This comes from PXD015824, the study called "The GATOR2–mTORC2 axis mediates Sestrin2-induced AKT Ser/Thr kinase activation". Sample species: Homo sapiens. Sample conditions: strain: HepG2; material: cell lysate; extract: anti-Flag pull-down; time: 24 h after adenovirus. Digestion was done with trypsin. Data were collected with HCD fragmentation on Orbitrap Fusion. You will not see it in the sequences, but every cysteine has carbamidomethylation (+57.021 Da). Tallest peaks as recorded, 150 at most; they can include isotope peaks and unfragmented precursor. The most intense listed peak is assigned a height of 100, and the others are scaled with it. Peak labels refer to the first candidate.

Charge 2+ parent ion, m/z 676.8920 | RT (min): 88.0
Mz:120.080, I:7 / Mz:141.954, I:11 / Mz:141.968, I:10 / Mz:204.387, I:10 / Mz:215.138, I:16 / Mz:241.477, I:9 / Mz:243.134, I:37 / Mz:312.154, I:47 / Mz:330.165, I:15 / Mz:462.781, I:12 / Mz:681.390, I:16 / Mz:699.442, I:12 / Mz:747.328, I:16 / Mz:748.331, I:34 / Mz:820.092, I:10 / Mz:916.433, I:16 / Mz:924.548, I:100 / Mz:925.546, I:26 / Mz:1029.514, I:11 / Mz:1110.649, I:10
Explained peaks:
215.138,a(2)+
243.134,b(2)+
312.154,b(3)-H2O+
330.165,b(3)+
462.781,y(9)++
699.442,y(7)+
924.548,y(9)+
925.546,y(9)+ isotope
1110.649,y(11)+
Top candidate: LESVPQALTGLPK [fairly confident, 90%]
Formula: C61H105N15O19; Monoisotopic mass: 1351.7711 Da; Precursor error: -1.2 ppm; Backbone bonds with an ion: 4 of 12; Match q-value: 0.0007; Protein match: Lysine-specific demethylase 3A (KDM3A, Q9Y4C1); Observed mass: 1351.769 Da; Order not shown by the fragments: L1-E2, P5-Q6, A7-K13